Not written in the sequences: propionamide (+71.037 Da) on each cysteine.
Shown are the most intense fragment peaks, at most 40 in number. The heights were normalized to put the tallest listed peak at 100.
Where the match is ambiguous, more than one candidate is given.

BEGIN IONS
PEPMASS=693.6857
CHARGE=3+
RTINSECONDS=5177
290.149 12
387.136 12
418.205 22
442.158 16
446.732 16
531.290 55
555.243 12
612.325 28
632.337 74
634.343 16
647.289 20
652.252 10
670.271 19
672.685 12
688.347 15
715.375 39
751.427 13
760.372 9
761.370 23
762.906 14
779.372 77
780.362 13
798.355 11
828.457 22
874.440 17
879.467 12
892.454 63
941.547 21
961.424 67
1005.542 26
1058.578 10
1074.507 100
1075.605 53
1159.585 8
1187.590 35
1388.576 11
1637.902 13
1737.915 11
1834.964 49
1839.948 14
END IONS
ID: (pyro)-QQSDLDKYIILM(ox)TLQDR (99%)
Modifications: cyclisation to pyroglutamate on the N-terminus and oxidation on M12 | Elemental formula: C90H147N23O31S | Calculated mass: 2078.0354 Da | Error: -0.1 ppm | Backbone bonds with an ion: 13 of 16 | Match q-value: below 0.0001 | Source protein: NADP-dependent malic enzyme, mitochondrial (ME3, Q16798) | Protein positions: 100-116 | Protein's organism: Homo sapiens | Measured neutral mass: 2078.035 Da | Residues whose order the peaks leave open: Q1-Q2, S3-D4, D16-R17
Marked peaks: 290.15 is y2, 418.21 is y3, 531.29 is y4, 632.34 is y5, 779.37 is y6, 892.45 is y7, 446.73 is y7++, 1005.54 is y8, 762.91 is y12++, 1637.90 is y13, 1839.95 is y15, 442.16 is b4, 555.24 is b5, 670.27 is b6, 798.36 is b7, 961.42 is b8, 1074.51 is b9, 1187.59 is b10, 715.38 is y6-CH4SO, 761.37 is y6-H2O, 828.46 is y7-CH4SO, 874.44 is y7-H2O, 941.55 is y8-CH4SO, 652.25 is b6-H2O, 780.36 is b7-H2O

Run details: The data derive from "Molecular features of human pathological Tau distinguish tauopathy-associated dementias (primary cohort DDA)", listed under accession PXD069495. Sampled organism(s): Homo sapiens. Sample details: material: cerebral cortex; clinical group: chronic traumatic encephalopathy; extract: sarkosyl-insoluble fraction. Proteolytic enzyme: trypsin. Data were collected on timsTOF Pro.